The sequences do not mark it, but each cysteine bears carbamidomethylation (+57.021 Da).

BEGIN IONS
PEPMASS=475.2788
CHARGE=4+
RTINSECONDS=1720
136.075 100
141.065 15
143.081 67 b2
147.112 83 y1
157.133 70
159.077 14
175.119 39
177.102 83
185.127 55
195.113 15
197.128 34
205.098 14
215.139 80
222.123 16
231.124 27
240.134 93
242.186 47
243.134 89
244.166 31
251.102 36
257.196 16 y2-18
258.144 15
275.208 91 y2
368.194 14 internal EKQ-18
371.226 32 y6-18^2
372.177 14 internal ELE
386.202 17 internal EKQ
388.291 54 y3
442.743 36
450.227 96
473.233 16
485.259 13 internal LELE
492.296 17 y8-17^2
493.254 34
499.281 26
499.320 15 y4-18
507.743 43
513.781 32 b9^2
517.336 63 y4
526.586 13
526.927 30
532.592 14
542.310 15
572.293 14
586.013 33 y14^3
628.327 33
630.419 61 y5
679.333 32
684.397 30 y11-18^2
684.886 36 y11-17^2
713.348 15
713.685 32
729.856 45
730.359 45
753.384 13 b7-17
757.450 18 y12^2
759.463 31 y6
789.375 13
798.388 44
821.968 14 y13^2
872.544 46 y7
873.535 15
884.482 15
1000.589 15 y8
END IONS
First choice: AALEKQEKQLELEIKK - 99%
Monoisotopic mass: 1897.0884 Da
Mass error: -1.2 ppm
Explained intensity: 35%
Bonds covered: 11 of 15
From protein: Charged multivesicular body protein 2b (CHMP2B, Q9UQN3)
Location: 33-48
Species: Homo sapiens
Measured neutral mass: 1897.086 Da
Order not fixed by the main ion series: K5-K8

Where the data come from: The sample under study is from Homo sapiens. The sample: clinical group: rheumatoid arthritis; material: CD14+ monocytes; method: LC-MS/MS Q Exactive. Cleaved with trypsin. Which fragmentation method? HCD.